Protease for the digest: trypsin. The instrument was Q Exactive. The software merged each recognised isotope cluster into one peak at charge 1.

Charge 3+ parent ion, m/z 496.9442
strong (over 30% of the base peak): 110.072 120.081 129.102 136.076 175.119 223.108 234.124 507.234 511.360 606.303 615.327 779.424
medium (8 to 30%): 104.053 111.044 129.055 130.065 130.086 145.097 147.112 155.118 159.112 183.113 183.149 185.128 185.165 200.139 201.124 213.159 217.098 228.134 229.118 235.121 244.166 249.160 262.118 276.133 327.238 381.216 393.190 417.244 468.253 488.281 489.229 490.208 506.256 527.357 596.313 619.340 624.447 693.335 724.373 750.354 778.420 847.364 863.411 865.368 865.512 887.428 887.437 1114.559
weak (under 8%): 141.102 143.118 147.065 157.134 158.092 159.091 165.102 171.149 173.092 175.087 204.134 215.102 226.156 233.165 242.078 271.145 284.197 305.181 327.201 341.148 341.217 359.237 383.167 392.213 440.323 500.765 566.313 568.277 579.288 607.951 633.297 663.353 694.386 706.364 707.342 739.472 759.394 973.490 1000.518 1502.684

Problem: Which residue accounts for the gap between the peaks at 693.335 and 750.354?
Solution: The interval measures 57.019 and matches glycine (G), residue mass 57.021.

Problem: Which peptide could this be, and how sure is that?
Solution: KVVLALDGSVNSMR, 99%

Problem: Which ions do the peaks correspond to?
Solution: 104.053 [Imm-M] | 155.118 [b3-H2O^2+] | 158.092 [y1-NH3] | 175.119 [y1] | 284.197 [VLA internal] | 327.238 [b3] | 393.190 [y3] | 440.323 [b4] | 489.229 [y4-H2O] | 490.208 [y4-NH3] | 507.234 [y4] | 511.360 [b5] | 606.303 [y5] | 624.447 [b6] | 693.335 [y6] | 739.472 [b7] | 750.354 [y7] | 865.512 [b9-H2O]

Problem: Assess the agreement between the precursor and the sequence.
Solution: Error -1.5 ppm vs. calculated m/z 496.9449.